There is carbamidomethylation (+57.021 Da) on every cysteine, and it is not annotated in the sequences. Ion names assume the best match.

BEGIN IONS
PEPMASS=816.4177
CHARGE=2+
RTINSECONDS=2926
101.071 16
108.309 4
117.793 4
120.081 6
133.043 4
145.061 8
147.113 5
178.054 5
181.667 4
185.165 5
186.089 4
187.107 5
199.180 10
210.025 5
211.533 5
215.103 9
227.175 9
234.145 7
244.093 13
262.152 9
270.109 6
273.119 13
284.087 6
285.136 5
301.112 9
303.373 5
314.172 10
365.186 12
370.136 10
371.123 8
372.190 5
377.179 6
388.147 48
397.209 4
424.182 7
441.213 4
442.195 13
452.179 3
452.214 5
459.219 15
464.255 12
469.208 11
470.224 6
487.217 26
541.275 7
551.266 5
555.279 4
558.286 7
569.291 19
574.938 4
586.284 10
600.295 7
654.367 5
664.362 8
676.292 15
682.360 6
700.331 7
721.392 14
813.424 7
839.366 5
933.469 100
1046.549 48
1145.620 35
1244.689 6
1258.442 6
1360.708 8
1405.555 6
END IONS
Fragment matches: 101.071 = immonium Q, 145.061 = b(2)+, 147.113 = y(1)+, 186.089 = GQ internal, 187.107 = DV-CO internal, 215.103 = DV internal, 234.145 = y(2)+, 244.093 = QD internal, 270.109 = PDG internal, 273.119 = b(3)+, 301.112 = GQD internal, 314.172 = DVV internal, 365.186 = y(3)+, 370.136 = b(4)-H2O+, 371.123 = b(4)-NH3+, 388.147 = b(4)+, 459.219 = a(5)+, 464.255 = y(4)+, 469.208 = b(5)-H2O+, 470.224 = PDGSL internal, 487.217 = b(5)+, 558.286 = a(6)+, 569.291 = PDGSLV internal, 586.284 = b(6)+, 664.362 = y(6)+, 721.392 = y(7)+, 933.469 = y(9)+, 1046.549 = y(10)+, 1145.620 = y(11)+, 1244.689 = y(12)+
ID: SGQDVVLPDGSLVMSK, 99%
Chemical formula: C69H118N18O25S | Explained intensity: 69% | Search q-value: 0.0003

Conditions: The peptides come from proteins digested with trypsin. Measured on Q Exactive (HCD).